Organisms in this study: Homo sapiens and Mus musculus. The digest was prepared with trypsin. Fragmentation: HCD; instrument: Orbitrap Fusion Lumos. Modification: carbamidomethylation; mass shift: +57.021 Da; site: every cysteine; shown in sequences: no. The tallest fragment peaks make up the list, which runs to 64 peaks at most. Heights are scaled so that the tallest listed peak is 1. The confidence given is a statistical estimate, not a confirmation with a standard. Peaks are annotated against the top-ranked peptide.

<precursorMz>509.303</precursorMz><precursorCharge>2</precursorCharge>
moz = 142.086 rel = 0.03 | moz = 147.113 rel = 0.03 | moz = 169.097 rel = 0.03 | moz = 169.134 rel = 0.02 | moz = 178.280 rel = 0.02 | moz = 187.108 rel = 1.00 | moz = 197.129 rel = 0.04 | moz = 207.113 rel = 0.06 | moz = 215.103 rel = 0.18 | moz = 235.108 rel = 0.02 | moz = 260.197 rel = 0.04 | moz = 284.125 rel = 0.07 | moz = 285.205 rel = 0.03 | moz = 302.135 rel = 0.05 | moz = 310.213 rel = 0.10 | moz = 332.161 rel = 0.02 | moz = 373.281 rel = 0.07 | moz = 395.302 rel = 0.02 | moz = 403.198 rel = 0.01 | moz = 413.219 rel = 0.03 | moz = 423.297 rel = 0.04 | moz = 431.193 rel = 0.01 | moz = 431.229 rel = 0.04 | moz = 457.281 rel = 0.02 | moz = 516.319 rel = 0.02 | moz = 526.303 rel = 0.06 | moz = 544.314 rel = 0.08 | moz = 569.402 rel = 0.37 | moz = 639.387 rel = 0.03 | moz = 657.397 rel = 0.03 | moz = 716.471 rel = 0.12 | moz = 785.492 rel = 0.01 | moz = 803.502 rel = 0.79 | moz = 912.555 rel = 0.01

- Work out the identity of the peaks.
  147.11 is y1, 260.20 is y2, 373.28 is y3, 569.40 is y5, 285.21 is y5++, 716.47 is y6, 803.50 is y7, 215.10 is b2, 302.14 is b3, 785.49 is y7-H2O, 284.13 is b3-H2O, 431.19 is b4-H2O, 187.11 is a2, 169.13 is int(PV-CO), 197.13 is int(PV), 207.11 is int(SF-CO), 235.11 is int(SF), 310.21 is int(PVL), 332.16 is int(SFP), 423.30 is int(PVLI), 431.23 is int(VSFP), 457.28 is int(FPVL)

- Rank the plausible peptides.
  - DVSFPVLIK [99%]

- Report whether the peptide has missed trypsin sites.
  Zero.

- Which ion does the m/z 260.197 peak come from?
  The m/z 260.197 peak is y2, meaning the last 2 residues (IK), charge 1+.